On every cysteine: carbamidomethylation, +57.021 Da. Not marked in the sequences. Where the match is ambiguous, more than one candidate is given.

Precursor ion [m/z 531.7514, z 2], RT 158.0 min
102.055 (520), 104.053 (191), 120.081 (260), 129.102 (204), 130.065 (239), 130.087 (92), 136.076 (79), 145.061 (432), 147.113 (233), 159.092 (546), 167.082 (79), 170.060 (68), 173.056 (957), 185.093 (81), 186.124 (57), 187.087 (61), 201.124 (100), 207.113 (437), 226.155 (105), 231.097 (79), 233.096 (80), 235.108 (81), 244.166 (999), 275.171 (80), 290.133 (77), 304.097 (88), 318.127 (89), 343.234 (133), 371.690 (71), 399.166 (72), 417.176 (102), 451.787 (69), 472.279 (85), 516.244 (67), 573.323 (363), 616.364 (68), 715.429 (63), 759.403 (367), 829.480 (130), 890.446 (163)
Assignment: [Carbamyl]-EMWTEVPK
Est. probability: 99%
Mods: carbamylation on the N-terminus
Chemical formula: C47H71N11O15S
Calculated mass: 1061.4852 Da
Explained intensity: 75%
Bond coverage: 7 of 7
Taxon: Homo sapiens
Precursor neutral mass: 1061.488 Da
Peak labels:
147.11: y1 +K
244.17: y2 +P
343.23: y3 +V
472.28: y4 +E
573.32: y5 +T
759.40: y6 +W
890.45: y7 +M
173.06: b1 +[Carbamyl]-E
304.10: b2 +M
129.10: y1-H2O
130.09: y1-NH3
226.16: y2-H2O
371.69: y6-NH3²⁺
145.06: a1
231.10: int(TE)
290.13: int(MW-CO)
318.13: int(MW)
399.17: int(WTE-H2O)
417.18: int(WTE)
516.24: int(WTEV)
102.06: imm(E)
104.05: imm(M)
159.09: imm(W)

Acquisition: In terms of species, the sample is from Homo sapiens. Conditions of this sample: material: cell line; strain: TOV112DR. enzyme=trypsin. Fragmentation | HCD.